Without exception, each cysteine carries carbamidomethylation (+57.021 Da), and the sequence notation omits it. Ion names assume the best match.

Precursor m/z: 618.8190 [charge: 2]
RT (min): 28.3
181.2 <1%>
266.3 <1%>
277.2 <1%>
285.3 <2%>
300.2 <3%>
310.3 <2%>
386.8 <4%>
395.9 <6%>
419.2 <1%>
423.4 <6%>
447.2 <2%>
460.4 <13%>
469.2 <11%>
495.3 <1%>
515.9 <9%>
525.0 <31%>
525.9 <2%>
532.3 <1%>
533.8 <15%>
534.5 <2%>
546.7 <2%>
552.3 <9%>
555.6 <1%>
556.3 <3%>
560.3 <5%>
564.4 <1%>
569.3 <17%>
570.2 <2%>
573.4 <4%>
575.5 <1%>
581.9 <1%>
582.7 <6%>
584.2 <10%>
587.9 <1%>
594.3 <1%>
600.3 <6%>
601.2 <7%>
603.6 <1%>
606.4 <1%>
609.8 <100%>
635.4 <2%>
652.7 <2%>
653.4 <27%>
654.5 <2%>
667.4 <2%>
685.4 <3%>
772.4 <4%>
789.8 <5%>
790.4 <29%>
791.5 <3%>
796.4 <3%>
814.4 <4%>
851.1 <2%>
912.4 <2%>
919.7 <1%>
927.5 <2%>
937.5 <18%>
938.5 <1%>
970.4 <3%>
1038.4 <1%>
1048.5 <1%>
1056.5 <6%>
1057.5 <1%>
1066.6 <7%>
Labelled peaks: 310.3 (y2); 423.4 (y3); 552.3 (y4); 653.4 (y5); 790.4 (y6); 395.9 (y6++); 937.5 (y7); 469.2 (y7++); 1066.6 (y8); 533.8 (y8++); 569.3 (y9++); 300.2 (b3); 584.2 (b5); 685.4 (b6); 814.4 (b7); 927.5 (b8); 1056.5 (b9); 772.4 (y6-H2O); 386.8 (y6-H2O++); 460.4 (y7-H2O++); 525.0 (y8-H2O++); 560.3 (y9-H2O++); 796.4 (b7-H2O); 556.3 (a5); 609.8 (p-H2O++); 654.5 (y5 13C); 791.5 (y6 13C); 938.5 (y7 13C); 1057.5 (b9 13C)
Suggested sequence: VAEFHTELER[+6.0201]
Reliability: 99%
PTMs: a heavy SILAC label on R10; Elemental formula: C48[13C]6H83N15O18; Calculated monoisotopic mass: 1235.6242 Da; Explained intensity: 81%; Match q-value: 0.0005; Precursor neutral mass: 1235.623 Da

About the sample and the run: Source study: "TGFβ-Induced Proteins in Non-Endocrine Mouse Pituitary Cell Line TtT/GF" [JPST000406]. The material is from Mus musculus. Cleavage enzyme: trypsin. MS/MS acquired on LTQ Orbitrap. Expect fragment mass errors of up to 0.5 m/z.